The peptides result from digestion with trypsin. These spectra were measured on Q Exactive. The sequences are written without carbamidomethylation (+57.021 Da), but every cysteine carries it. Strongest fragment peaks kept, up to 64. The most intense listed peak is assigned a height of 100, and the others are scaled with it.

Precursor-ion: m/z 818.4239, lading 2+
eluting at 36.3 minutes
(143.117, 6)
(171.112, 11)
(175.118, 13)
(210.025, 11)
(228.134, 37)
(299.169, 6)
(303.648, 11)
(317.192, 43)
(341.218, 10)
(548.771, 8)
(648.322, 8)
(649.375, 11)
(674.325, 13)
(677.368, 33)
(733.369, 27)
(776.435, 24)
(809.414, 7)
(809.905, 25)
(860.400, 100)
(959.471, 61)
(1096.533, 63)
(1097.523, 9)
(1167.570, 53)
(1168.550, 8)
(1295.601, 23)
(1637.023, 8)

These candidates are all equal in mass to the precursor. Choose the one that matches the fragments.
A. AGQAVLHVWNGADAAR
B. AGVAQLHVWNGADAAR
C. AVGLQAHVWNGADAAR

(C)

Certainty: near certain
Annotation:
- 143.117: a2+
- 171.112: b2+
- 175.118: y1+
- 228.134: b3+
- 299.169: int GLQ
- 317.192: y3+
- 341.218: b4+
- 548.771: y10++
- 648.322: y12++
- 649.375: a7+
- 674.325: y7+
- 677.368: b7+
- 733.369: y14++
- 776.435: b8+
- 809.414: precursor-H2O++
- 809.905: precursor-NH3++
- 860.400: y8+
- 959.471: y9+
- 1096.533: y10+
- 1167.570: y11+
- 1295.601: y12+